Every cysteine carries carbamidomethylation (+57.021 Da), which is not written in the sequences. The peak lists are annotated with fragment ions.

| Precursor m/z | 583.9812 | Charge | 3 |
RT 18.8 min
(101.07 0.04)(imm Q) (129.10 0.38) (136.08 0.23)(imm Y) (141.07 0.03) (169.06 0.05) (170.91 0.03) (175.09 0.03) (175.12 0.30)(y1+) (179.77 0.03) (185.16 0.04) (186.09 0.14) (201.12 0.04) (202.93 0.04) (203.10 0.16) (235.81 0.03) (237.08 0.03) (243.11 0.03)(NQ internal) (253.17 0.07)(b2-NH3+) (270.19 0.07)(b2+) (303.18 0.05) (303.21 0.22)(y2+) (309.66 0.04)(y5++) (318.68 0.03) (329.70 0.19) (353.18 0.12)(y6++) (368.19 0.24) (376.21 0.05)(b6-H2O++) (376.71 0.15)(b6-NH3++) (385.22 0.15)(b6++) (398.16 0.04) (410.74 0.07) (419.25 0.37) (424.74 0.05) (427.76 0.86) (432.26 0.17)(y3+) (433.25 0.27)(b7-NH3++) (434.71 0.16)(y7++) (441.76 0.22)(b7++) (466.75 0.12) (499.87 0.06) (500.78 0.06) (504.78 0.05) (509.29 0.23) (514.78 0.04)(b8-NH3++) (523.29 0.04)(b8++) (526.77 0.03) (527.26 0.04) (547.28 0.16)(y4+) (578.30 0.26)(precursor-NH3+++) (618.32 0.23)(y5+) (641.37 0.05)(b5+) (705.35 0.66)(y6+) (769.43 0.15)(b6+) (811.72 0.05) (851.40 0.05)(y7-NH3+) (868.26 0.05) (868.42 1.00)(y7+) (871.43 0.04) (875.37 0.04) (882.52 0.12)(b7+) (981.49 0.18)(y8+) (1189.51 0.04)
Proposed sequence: LRKENQIYSADEKR
Match confidence: 0.99
Other candidates: -
Calculated monoisotopic mass: 1748.9169 Da
Error: +2.8 ppm
Explained intensity: 58%
Bond coverage: 10 of 13
Precursor neutral mass: 1748.922 Da
Order not fixed by the main ion series: L1-R2, K3-N5

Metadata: Sample species: Homo sapiens. The sample: strain: HEK293T; medium: DMEM with 10% fetal calf serum and 2 mM glutamine; method: Q Exactive, HCD, label-free. Peptides were produced with trypsin as the protease. Fragmentation used: HCD.